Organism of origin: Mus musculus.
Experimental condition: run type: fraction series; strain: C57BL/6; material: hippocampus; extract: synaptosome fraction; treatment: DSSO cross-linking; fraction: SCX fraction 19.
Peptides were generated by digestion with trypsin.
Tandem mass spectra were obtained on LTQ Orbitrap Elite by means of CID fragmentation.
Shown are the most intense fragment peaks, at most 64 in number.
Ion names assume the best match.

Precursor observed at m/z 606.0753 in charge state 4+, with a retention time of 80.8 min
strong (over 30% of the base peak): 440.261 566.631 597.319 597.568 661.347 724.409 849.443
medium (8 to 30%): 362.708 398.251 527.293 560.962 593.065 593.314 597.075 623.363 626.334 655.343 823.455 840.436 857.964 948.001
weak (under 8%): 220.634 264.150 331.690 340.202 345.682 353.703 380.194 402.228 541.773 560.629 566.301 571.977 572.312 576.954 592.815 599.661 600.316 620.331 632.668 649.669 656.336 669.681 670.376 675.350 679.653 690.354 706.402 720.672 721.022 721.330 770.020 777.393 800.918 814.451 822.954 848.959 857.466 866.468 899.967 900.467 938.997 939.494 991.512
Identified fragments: 440.261 -> y4, 220.634 -> y4^2, 527.293 -> y5, 264.150 -> y5^2, 690.354 -> y6, 345.682 -> y6^2, 777.393 -> y7, 670.376 -> y12^2, 800.918 -> y14^2, 849.443 -> y15^2, 566.631 -> y15^3, 899.967 -> y16^2, 600.316 -> y16^3, 675.350 -> y18^3, 398.251 -> b3, 623.363 -> b5, 724.409 -> b6, 362.708 -> b6^2, 541.773 -> b9^2, 822.954 -> b14^2, 866.468 -> b15^2, 948.001 -> b16^2, 991.512 -> b17^2, 661.347 -> b17^3, 380.194 -> y7-H2O^2, 840.436 -> y15-H2O^2, 706.402 -> b6-H2O, 353.703 -> b6-H2O^2, 402.228 -> b7-H2O^2, 857.466 -> b15-H2O^2, 857.964 -> b15-NH3^2, 938.997 -> b16-H2O^2, 939.494 -> b16-NH3^2, 823.455 -> b14^2+i, 900.467 -> y16^2+i
Putative peptide: RQLPQTPC(cam)TPRPLVSYSPAPR
Assignment confidence: fairly high
Elemental formula: C106H173N33O30S | Calculated mass: 2420.2747 Da | Mass error: -1.1 ppm | Intensity explained: 57% | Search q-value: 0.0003 | Taxon: Mus musculus | Neutral mass: 2420.272 Da